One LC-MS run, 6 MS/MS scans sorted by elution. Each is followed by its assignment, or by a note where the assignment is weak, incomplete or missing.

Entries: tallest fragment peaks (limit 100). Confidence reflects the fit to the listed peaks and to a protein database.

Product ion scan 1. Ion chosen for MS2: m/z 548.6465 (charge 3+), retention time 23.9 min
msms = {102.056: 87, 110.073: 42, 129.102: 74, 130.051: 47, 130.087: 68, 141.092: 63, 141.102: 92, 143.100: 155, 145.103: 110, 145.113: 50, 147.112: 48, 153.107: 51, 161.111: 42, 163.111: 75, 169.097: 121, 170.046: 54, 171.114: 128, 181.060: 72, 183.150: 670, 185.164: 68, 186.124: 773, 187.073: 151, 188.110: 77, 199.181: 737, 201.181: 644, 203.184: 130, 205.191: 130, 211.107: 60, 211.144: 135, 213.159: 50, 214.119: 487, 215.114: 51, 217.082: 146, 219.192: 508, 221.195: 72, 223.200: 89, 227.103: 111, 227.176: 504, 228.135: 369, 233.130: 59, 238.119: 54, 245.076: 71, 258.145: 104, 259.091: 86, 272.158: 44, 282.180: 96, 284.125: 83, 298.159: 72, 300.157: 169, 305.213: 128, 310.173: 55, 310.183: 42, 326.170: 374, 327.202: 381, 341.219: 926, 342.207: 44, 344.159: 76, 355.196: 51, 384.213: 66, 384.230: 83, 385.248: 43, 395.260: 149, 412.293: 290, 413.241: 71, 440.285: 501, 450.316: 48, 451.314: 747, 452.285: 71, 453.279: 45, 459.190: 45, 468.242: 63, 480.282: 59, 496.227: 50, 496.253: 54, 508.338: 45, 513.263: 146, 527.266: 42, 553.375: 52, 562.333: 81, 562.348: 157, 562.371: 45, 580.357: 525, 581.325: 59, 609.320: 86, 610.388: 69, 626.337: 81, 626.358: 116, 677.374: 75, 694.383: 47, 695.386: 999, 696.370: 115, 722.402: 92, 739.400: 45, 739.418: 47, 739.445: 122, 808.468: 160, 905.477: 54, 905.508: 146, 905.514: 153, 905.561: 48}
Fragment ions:
ion	m/z
y1 +K[+304.2054]	451.314
y2 +E	580.357
y3 +D	695.386
y4 +I	808.468
y5 +P	905.514
y5++	453.279
b2 +II	227.176
b3 +N	341.219
b4 +V	440.285
b5 +I	553.375
b6 +G	610.388
b7 +E	739.445
y2-H2O	562.348
y2-NH3++	282.180
y3-H2O	677.374
b7-NH3	722.402
a2	199.181
a4	412.293
internal GEP	284.125
internal IGE	300.157
internal PID	326.170
internal INV	327.202
immonium E	102.056
tag ion	305.213
Candidate: IINVIGEPIDEK[+304.2054]
Certainty: very strong
Intensity explained: 46%

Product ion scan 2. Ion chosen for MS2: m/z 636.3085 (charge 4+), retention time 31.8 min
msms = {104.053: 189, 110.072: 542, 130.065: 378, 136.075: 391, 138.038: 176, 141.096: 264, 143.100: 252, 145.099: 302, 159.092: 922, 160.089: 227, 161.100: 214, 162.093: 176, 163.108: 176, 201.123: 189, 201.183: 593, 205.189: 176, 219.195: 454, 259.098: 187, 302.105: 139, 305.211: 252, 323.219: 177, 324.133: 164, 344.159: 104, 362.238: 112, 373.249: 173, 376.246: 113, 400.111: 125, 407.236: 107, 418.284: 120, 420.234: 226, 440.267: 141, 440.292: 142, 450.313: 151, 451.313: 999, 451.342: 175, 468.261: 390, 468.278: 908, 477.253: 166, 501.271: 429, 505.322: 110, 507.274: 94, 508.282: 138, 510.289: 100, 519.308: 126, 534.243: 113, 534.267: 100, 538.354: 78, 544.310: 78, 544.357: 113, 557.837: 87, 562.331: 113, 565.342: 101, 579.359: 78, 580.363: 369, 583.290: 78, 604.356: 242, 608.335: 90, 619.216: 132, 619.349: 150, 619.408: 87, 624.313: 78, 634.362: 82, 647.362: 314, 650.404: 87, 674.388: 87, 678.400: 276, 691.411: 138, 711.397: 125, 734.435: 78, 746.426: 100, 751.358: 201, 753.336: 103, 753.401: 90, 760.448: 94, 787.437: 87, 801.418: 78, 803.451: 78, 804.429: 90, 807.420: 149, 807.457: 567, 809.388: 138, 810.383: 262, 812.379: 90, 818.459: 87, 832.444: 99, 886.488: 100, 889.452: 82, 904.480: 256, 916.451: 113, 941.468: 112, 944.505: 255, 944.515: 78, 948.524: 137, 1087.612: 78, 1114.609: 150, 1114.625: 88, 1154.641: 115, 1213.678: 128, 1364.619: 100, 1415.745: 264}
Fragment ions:
ion	m/z
y1 +K[+304.2054]	451.313
y2 +E	580.363
y3 +M	711.397
y5 +DD	941.468
b1 +[+304.2054]-Y	468.278
b2 +P	565.342
b3 +I	678.400
b4 +E	807.457
b5 +H	944.515
b6++ +G	501.271
b7 +I	1114.625
b8 +V	1213.678
b10 +SN[+0.9840]	1415.745
b11++ +W	801.418
b13++ +DD	916.451
y4-NH3	809.388
a1	440.292
a3	650.404
internal EHG	324.133
internal HGIV	407.236
internal PIEH	477.253
internal PIEHG	534.267
immonium M	104.053
immonium H	110.072
immonium Y	136.075
immonium W	159.092
tag ion	305.211
Candidate: [+304.2054]-YPIEHGIVSN[+0.9840]WDDMEK[+304.2054]
Certainty: strong
Intensity explained: 41%

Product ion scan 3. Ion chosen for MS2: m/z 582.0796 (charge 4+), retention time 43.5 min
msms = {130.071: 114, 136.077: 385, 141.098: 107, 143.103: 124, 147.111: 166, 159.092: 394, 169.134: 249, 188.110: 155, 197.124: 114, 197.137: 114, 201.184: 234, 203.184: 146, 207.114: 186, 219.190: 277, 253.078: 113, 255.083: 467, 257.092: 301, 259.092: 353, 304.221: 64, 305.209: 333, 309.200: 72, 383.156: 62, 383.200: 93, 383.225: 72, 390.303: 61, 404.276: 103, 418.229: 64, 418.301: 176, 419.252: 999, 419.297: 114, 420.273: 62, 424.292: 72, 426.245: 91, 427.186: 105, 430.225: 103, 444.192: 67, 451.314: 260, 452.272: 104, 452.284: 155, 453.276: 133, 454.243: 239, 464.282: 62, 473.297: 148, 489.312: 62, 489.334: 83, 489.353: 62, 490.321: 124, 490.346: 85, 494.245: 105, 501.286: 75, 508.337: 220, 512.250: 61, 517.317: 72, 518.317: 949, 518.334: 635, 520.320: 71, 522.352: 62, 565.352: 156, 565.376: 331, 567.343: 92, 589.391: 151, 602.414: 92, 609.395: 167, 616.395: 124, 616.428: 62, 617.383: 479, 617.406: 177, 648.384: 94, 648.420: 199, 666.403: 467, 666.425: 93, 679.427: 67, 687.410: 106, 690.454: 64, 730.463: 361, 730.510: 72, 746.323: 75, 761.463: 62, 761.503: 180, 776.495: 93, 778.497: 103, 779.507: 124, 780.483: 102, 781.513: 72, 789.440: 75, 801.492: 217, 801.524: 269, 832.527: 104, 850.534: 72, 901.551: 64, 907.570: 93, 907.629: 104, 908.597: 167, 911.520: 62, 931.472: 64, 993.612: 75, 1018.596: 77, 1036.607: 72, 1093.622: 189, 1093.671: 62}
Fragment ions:
ion	m/z
y1 +K[+304.2054]	451.314
y2 +G	508.337
y3 +T	609.395
y3++	305.209
y4 +G	666.403
y5 +I	779.507
y6 +A	850.534
y7 +W	1036.607
b1 +[+304.2054]-N	419.252
b2 +V	518.317
b3 +V	617.383
b4 +L	730.463
b5 +A	801.524
b7 +YE	1093.622
y4-H2O	648.384
y5-H2O	761.463
y6-H2O	832.527
y7-H2O	1018.596
y12-H2O++	789.440
b2-NH3	501.286
a2	490.321
a3	589.391
internal PVWA	454.243
internal EPVW	512.250
immonium Y	136.077
immonium W	159.092
Candidate: [+304.2054]-NVVLAYEPVWAIGTGK[+304.2054]
Certainty: very strong
Intensity explained: 41%

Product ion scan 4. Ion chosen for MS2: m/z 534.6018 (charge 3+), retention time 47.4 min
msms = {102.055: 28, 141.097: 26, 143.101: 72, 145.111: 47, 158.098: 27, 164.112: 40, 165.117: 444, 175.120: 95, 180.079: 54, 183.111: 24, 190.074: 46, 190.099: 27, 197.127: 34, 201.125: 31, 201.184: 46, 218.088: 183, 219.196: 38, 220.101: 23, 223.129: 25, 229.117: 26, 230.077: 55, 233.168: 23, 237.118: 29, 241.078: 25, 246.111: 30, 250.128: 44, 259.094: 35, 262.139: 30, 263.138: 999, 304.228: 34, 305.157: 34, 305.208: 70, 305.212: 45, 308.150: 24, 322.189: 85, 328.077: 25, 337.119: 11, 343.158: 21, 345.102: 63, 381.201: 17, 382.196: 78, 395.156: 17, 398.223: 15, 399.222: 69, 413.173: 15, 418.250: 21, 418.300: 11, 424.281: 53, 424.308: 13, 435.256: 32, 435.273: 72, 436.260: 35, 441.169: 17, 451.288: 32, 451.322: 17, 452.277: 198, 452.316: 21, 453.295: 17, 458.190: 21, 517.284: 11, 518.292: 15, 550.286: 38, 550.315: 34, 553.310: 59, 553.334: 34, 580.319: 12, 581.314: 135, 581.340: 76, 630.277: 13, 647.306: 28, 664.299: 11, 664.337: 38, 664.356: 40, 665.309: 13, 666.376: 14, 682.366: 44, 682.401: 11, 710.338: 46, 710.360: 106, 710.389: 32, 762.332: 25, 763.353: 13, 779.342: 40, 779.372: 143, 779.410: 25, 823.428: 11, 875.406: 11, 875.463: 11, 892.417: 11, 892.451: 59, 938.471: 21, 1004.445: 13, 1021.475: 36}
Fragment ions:
ion	m/z
y1 +R	175.120
y2 +F	322.189
y3 +L	435.273
y4 +D	550.286
y5 +N	664.337
y6 +N[+0.9840]	779.372
y7 +L	892.451
y8 +E	1021.475
b1 +[+304.2054]-F	452.277
b2 +E	581.314
b3 +E	710.360
b4 +L	823.428
b5 +N[+0.9840]	938.471
y1-NH3	158.098
y2-NH3	305.157
y3-NH3	418.250
y5-NH3	647.306
y6-NH3	762.332
y7-NH3	875.406
y8-NH3	1004.445
a1	424.281
a2	553.334
a3	682.366
internal LN[+0.9840]N	343.158
internal N[+0.9840]ND	345.102
internal LN[+0.9840]ND	458.190
immonium E	102.055
tag ion	305.212
Candidate: [+304.2054]-FEELN[+0.9840]NDLFR
Certainty: strong
Also possible: [+304.2054]-FEELNN[+0.9840]DLFR, very weak
Intensity explained: 30%

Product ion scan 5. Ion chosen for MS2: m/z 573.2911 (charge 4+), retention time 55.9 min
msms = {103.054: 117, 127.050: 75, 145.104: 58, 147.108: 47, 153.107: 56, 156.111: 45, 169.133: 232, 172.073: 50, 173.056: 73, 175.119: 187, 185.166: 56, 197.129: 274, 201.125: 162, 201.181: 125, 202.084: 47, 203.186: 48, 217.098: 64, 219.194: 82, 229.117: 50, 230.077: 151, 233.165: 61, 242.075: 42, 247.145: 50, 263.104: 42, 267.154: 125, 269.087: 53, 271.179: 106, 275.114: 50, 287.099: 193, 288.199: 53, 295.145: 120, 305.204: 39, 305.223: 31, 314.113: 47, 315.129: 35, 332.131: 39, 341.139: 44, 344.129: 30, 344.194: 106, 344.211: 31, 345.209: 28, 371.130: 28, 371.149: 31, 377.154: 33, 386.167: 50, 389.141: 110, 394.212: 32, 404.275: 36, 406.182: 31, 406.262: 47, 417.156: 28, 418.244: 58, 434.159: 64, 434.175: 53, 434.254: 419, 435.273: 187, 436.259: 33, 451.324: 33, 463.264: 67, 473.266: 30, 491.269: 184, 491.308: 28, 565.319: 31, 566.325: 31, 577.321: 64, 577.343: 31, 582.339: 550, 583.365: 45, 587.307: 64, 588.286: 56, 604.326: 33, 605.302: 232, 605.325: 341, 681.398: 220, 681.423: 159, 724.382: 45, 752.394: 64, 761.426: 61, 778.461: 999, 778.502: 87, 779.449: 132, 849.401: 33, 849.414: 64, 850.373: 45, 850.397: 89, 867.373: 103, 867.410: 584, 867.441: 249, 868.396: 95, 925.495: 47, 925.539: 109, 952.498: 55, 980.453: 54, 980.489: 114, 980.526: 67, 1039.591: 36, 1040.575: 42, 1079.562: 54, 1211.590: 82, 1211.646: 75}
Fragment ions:
ion	m/z
y1 +R	175.119
y2 +I	288.199
y3 +F	435.273
y4 +F	582.339
y5 +V	681.398
y6 +P	778.461
y7 +F	925.539
y7++	463.264
y8 +N[+0.9840]	1040.575
y10 +GN	1211.646
b1 +[+304.2054]-E	434.254
b2 +G	491.269
b3 +N	605.325
b4 +F	752.394
b5 +D	867.410
b6 +L	980.489
b7 +V	1079.562
y2-NH3	271.179
y3-NH3	418.244
y4-NH3	565.319
y6-NH3	761.426
b2-H2O	473.266
b3-H2O	587.307
b3-NH3	588.286
b5-H2O	849.401
b5-NH3	850.397
a1	406.262
a3	577.321
a4	724.382
a6	952.498
internal PV-CO	169.133
internal GN	172.073
internal PV	197.129
internal DL-CO	201.125
internal NN[+0.9840]-CO	202.084
internal DL	229.117
internal NN[+0.9840]	230.077
internal VF	247.145
internal FD	263.104
internal FF-CO	267.154
internal GNN[+0.9840]	287.099
internal FF	295.145
internal FPV	344.194
internal VGNN[+0.9840]	386.167
internal VFF	394.212
internal GNFD	434.159
Candidate: [+304.2054]-EGNFDLVGNN[+0.9840]FPVFFIR
Certainty: weak
Also possible: [+304.2054]-EGNFDLVGNNFPVFFIR isolated at M+1, very weak; [+304.2054]-EGNFDLVGN[+0.9840]NFPVFFIR, very weak
Source protein: Catalase (Ahy_A08g037744, A0A445BRP0)
Protein positions: 130-146
Taxon: Arachis hypogaea

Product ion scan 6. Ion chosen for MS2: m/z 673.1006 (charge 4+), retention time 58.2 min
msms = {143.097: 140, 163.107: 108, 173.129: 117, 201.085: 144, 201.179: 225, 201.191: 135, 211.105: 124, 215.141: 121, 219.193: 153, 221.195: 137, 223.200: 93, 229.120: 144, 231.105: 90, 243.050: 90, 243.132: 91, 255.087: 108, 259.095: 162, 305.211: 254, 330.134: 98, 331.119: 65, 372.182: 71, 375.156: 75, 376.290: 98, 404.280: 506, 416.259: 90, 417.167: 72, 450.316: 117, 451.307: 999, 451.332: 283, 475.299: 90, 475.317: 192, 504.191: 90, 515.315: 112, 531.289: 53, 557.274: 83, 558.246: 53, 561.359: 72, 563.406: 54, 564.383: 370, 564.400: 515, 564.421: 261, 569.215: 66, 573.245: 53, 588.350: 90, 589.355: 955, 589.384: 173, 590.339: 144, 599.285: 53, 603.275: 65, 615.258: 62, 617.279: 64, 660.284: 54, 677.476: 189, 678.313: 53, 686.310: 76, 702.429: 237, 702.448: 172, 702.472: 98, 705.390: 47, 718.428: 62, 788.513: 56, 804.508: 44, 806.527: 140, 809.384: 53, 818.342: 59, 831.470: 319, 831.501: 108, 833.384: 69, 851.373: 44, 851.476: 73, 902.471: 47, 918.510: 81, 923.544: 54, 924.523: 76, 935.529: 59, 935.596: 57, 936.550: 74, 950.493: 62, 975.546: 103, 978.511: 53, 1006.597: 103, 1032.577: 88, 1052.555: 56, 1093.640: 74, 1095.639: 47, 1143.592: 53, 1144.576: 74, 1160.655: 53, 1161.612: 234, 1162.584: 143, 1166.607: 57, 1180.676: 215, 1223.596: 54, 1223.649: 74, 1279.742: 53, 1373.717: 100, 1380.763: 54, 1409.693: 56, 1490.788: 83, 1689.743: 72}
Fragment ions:
ion	m/z
y1 +K[+304.2054]	451.307
y2 +I	564.400
y3 +I	677.476
y4 +E	806.527
y5 +E	935.596
y6 +A	1006.597
y7 +S	1093.640
y8 +S	1180.676
y9 +V	1279.742
y10 +T	1380.763
b1 +[+304.2054]-V	404.280
b2 +A	475.317
b3 +N	589.355
b4 +I	702.448
b5 +E	831.501
b6 +S	918.510
b7 +G	975.546
b8 +G	1032.577
b9 +E	1161.612
b11 +FT	1409.693
y4-H2O	788.513
b9-H2O	1143.592
b9-NH3	1144.576
b12-H2O	1490.788
a1	376.290
a3	561.359
internal AE	201.085
internal IE-CO	215.141
internal IE	243.132
internal EE	259.095
internal AEE	330.134
internal ESGG	331.119
internal EEI	372.182
internal SSAE	375.156
internal SAEE	417.167
tag ion	305.211
Candidate: [+304.2054]-VANIESGGEFTVSSAEEIIK[+304.2054] isolated at M+1
Certainty: strong
Intensity explained: 50%

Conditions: This sample is of Arachis hypogaea origin. Conditions of this sample: run type: fraction series; material: shell; extract: high-pH reversed-phase peptide fraction; itraq channels: mixed treatment conditions. For digestion, trypsin was used. Instrument of acquisition: TripleTOF 5600.